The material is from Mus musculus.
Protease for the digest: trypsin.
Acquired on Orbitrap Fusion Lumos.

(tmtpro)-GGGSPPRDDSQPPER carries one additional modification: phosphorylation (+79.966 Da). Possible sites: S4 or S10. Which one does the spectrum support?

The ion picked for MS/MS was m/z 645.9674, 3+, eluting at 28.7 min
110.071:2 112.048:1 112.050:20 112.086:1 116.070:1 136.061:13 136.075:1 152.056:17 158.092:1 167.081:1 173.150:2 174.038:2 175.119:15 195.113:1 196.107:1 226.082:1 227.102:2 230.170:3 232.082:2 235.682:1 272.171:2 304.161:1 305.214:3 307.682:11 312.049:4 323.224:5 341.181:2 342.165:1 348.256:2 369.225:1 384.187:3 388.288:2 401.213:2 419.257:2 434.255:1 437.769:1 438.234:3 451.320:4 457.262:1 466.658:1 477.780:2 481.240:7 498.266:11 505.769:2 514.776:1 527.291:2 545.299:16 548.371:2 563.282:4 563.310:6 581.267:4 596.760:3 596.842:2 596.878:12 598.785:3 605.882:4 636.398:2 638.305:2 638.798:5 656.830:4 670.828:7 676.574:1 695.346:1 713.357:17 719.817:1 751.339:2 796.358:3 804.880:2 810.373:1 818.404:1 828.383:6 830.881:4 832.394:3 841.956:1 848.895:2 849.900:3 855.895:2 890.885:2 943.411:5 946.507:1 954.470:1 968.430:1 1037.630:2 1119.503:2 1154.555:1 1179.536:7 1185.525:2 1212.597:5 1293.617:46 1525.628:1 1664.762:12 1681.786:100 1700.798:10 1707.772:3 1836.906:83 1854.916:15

Ion(s) y6 at 713.357, y7 at 828.383 and y11 at 1293.617: match for S4, no match for S10. Modification site S4, peptide (tmtpro)-GGGS(ph)PPRDDSQPPER.

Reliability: 0.99
Peak annotations:
1293.617,y11
713.357,y6
545.299,b4-H3PO4
175.119,y1
498.266,y4
670.828,b11-H3PO4 2+
1179.536,y10-NH3
481.240,y4-NH3
828.383,y7
943.411,y8
1212.597,b10-H3PO4
638.798,y11-NH3 2+
563.282,b9-H3PO4 2+
581.267,internal PPRDD
305.214,intact tag
598.785,y10 2+
384.187,y3-NH3
638.305,y11-H2O 2+
419.257,b2
505.769,b8-H3PO4 2+
401.213,y3
304.161,y2
158.092,y1-NH3
810.373,y7-H2O
719.817,b11 2+
695.346,y6-H2O
112.086,immonium R-NH3